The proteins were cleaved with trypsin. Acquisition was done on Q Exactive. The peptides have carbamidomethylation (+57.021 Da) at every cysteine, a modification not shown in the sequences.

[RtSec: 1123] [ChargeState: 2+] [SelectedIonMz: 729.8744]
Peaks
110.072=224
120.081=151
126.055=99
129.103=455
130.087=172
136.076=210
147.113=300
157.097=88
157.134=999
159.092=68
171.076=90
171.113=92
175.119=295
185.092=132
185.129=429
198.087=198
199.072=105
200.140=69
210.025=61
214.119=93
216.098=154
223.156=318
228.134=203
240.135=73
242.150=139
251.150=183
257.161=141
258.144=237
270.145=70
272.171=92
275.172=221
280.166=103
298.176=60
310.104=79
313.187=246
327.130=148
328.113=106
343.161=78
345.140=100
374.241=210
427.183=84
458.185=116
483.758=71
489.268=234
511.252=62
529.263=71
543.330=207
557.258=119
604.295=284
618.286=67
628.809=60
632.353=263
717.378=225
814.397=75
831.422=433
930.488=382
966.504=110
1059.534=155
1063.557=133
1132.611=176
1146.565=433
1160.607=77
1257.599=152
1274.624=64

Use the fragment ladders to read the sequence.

The precursor at m/z 729.8744 with charge 2+ has a neutral mass of 1457.734 Da.

Series: y; read from: C-terminus; start: water plus a proton (19.018):
y1 147.113: +128.095 = K
y2 275.172: +128.059 = Q
y3 374.241: +99.069 = V
y4 489.268: +115.027 = D
y5 604.295: +115.027 = D
y6 717.378: +113.083 = L/I
y7 831.422: +114.044 = N
y8 930.488: +99.066 = V
y9 1059.534: +129.046 = E
y10 1146.565: +87.031 = S
y11 1274.624: +128.059 = Q
Final y -> MH+: 184.12 = a gap (could be A + L/I, in either order)

From the N-terminus, the b series, with one proton (1.007) as its origin:
b2 185.129: +184.122 = a gap (could be A + L/I, in either order)
b3 313.187: +128.058 = Q
b5 529.263: +216.076 = a gap (could be D + T, or E + S, in either order)

That gives <gap 184.122>QSEVNLDDVQK; these steps do not settle the rest. Any L could be I.

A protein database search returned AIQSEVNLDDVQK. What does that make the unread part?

184.122: AI, 184.121 by calculation
Calculated mass 1457.736 Da; observed 1457.734 Da.

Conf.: 99%
Assignments:
| m/z | ion |
|---|---|
| 147.113 | y1 |
| 275.172 | y2 |
| 374.241 | y3 |
| 489.268 | y4 |
| 604.295 | y5 |
| 717.378 | y6 |
| 831.422 | y7 |
| 930.488 | y8 |
| 1059.534 | y9 |
| 1146.565 | y10 |
| 1274.624 | y11 |
| 185.129 | b2 |
| 313.187 | b3 |
| 529.263 | b5 |
| 129.103 | y1-H2O |
| 130.087 | y1-NH3 |
| 257.161 | y2-H2O |
| 258.144 | y2-NH3 |
| 814.397 | y7-NH3 |
| 1257.599 | y11-NH3 |
| 628.809 | y11-H2O^2 |
| 511.252 | b5-H2O |
| 157.134 | a2 |
| 198.087 | int(QS-H2O) |
| 200.140 | int(NL-CO) |
| 214.119 | int(VN) |
| 216.098 | int(QS) |
| 228.134 | int(NL) |
| 242.150 | int(IQ) |
| 327.130 | int(QSE-H2O) |
| 343.161 | int(EVN) |
| 345.140 | int(QSE) |